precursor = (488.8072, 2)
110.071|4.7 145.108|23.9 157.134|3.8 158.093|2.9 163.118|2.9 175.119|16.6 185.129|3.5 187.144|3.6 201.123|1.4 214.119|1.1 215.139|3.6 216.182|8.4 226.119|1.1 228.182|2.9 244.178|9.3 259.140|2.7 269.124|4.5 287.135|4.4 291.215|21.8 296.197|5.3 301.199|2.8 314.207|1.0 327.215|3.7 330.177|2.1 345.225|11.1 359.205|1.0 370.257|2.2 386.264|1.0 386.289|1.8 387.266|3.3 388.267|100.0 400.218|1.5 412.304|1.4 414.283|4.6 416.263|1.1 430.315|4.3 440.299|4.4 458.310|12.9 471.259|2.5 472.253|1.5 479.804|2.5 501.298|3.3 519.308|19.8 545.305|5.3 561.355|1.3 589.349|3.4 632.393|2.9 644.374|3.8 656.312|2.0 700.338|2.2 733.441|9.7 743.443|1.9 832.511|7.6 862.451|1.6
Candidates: {"[+144.1021]-VLFGAAVR": "90%"}
Calculated monoisotopic mass: 975.5987 Da
Error: +1.1 ppm
Explained intensity: 26%
Cleavages seen: 4 of 7
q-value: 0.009
Source protein: Pre-rRNA-processing protein TSR2 homolog (Tsr2, Q8C8T8)
Position in protein: 10-17
Taxon: Mus musculus
Observed mass: 975.600 Da
Order taken from the database: L2-G4, A6-V7
Peaks accounted for:
145.108,tag ion
158.093,y1-NH3
175.119,y1
216.182,a1
244.178,b1
327.215,y3-H2O
345.225,y3
416.263,y4
479.804,parent-H2O(2+)
561.355,b4
632.393,b5
733.441,y7

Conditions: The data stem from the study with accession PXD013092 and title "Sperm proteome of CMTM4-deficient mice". The biological source of the sample is Mus musculus. Experimental condition: material: sperm; itraq mix: Cmtm4 knockout and wild type. The protease here was trypsin. Acquisition was done on Q Exactive.